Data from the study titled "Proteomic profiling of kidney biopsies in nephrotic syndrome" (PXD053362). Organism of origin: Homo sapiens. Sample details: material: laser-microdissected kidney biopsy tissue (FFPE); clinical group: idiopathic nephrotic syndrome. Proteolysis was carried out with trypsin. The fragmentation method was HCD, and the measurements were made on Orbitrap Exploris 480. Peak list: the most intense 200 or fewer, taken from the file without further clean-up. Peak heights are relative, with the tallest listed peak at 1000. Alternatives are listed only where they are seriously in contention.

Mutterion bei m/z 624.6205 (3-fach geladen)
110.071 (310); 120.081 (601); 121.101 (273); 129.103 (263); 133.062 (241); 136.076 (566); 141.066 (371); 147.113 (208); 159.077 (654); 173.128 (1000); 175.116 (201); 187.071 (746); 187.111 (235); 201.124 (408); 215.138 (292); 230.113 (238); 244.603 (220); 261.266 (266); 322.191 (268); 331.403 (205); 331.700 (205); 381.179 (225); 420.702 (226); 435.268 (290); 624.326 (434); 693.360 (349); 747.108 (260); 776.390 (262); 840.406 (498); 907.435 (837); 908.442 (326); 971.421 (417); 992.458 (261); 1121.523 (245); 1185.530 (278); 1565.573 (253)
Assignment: GEISATQDVMM(ox)EEIFR 98%
Calculated mass: 1870.8441 Da
Precursor mass error: -2.4 ppm
Matched intensity: 46%
Protein: Bleomycin hydrolase (BLMH, Q13867)
Position in protein: 203-218
Residues whose order the peaks leave open: G1-E2, I3-Q7, D8-V9
Annotation: F immonium at 120.081, a2 at 159.077, y1 at 175.116, b2 at 187.071, y2 at 322.191, y6++ at 420.702, y3 at 435.268, y5 at 693.360, y6-CH4SO at 776.390, y6 at 840.406, y7-CH4SO at 907.435, y7-CH4SO isotope at 908.442, y7 at 971.421, y9 at 1185.530